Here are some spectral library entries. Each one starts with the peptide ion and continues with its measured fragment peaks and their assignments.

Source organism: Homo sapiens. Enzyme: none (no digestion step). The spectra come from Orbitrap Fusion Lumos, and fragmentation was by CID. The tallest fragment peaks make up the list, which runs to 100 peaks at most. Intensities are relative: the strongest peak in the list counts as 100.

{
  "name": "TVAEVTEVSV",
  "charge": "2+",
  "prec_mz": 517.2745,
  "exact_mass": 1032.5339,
  "mass_to_charge": [151.086,158.060,159.113,173.071,173.128,175.086,178.263,187.108,192.066,201.066,201.123,202.050,205.118,219.076,235.071,237.087,272.160,304.186,330.166,333.700,342.706,343.233,348.154,350.170,356.191,368.192,376.244,385.218,385.249,390.242,399.247,401.202,401.731,415.218,433.229,436.259,436.782,438.234,449.202,449.728,451.218,451.743,455.261,458.734,472.276,482.260,484.287,486.287,494.279,494.839,494.984,495.124,495.268,498.766,499.263,499.326,500.271,534.276,548.271,549.274,550.286,565.296,577.481,583.307,583.355,601.319,633.344,649.354,651.380,666.392,669.393,680.409,684.404,712.349,716.346,730.361,762.387,779.477,796.435,797.487,811.419,814.515,815.414,822.378,829.430,833.423,898.451,916.462],
  "y": [2,6,3,1,3,4,3,4,2,2,3,2,30,25,2,15,2,9,2,2,1,4,1,7,1,1,2,2,4,8,5,7,2,4,17,3,9,1,3,4,8,2,6,14,1,15,9,26,1,1,2,2,2,1,25,2,47,63,1,2,3,1,1,3,18,18,9,2,3,4,1,1,15,3,1,16,3,1,2,100,18,25,3,2,74,7,12,25],
  "assignment": ["","","","","a2","","","y2-H2O","","","b2","","y2","","","","b3","y3","int. EVT","","","","","","","","","","","","","b4","","y4-H2O","y4","","","","","","","","","","a5","b5-H2O","","","","","","","","","","","b5","y5","","","","","","b6-H2O","","b6","y6","","","","","","","b7-H2O","","b7","y7","","","","b8-H2O","","y8-H2O","","b8","y8","b9-H2O","b9"]
}
How sure: 99%

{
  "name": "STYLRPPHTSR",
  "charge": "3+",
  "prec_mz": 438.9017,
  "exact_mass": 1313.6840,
  "mass_to_charge": [129.102,136.075,143.081,151.082,161.092,175.118,178.257,178.267,189.086,201.123,249.159,271.163,328.676,334.139,361.870,376.208,381.727,385.199,388.200,389.694,390.178,394.204,396.185,403.474,407.261,407.711,409.220,412.239,412.419,412.736,414.189,414.551,416.027,416.249,416.881,417.215,418.194,418.554,418.602,419.708,420.836,421.208,421.259,422.998,423.222,423.251,425.735,426.438,426.547,426.895,427.228,429.842,430.330,447.290,456.822,465.697,466.882,470.247,473.029,473.712,474.968,476.194,478.282,481.746,482.277,488.281,490.562,491.457,491.753,492.524,492.662,510.977,511.311,514.756,516.991,519.282,529.958,544.242,549.786,550.295,554.805,555.301,555.801,563.808,581.313,594.268,600.820,601.313,609.408,614.828,618.660,619.324,619.827,621.327,658.295,660.368,661.349,704.367,729.336,1035.025],
  "y": [2,3,3,12,2,6,34,6,7,2,9,3,6,8,2,3,2,3,2,10,2,8,12,2,2,6,2,2,2,3,2,3,2,2,2,3,2,2,3,2,5,5,8,8,2,11,7,3,3,3,7,2,2,2,3,2,2,2,7,3,2,3,2,3,26,2,2,2,5,3,3,3,33,3,3,36,7,3,5,8,2,9,27,100,3,2,11,8,2,2,2,7,8,4,3,3,3,2,6,2],
  "assignment": ["","imm(Y)","","","a2","y1","","","b2","","","","","b3-H2O","","y9 3+","","","","","","","","","","","","","","","","","","","","","","","","","","","","","","","y7 2+","","","","","","","","","","","","","","","","","","y8 2+","","","","","","","","","","","","","","","","y9-H2O 2+","","","y9 2+","","","","","","","","","","","","","","","",""]
}
How sure: 99%

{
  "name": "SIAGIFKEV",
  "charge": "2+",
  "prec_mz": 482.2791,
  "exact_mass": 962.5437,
  "mass_to_charge": [151.080,151.088,173.128,178.253,178.263,183.113,201.123,219.149,227.139,229.118,247.129,247.144,260.196,272.160,276.171,311.171,329.181,348.163,375.223,379.235,382.220,396.261,402.269,409.742,414.271,414.733,416.261,423.740,424.256,442.266,442.300,450.757,459.276,464.157,464.193,464.229,464.267,493.233,504.281,517.312,522.292,571.324,589.333,635.376,646.356,692.397,703.421,715.470,716.473,717.427,745.421,763.434,828.464,831.516,846.471],
  "y": [1,2,35,1,6,4,18,1,1,13,5,1,2,8,3,7,4,3,9,1,8,4,13,2,9,1,2,7,19,19,1,2,11,1,2,2,4,4,2,1,54,4,7,7,2,28,2,3,7,20,4,100,1,3,50],
  "assignment": ["","","a2","","","b2-H2O","b2","","","y2-H2O","y2","","","b3","int. FK","b4-H2O","b4","","y3","","y7 2+","","","","a5","b8-H2O 2+","","b8 2+","b5-H2O","b5","","","","","","","","","y4-H2O","","y4","b6-H2O","b6","y5","","y6","","","","b7","y7-H2O","y7","b8-H2O","","b8"]
}
How sure: 99%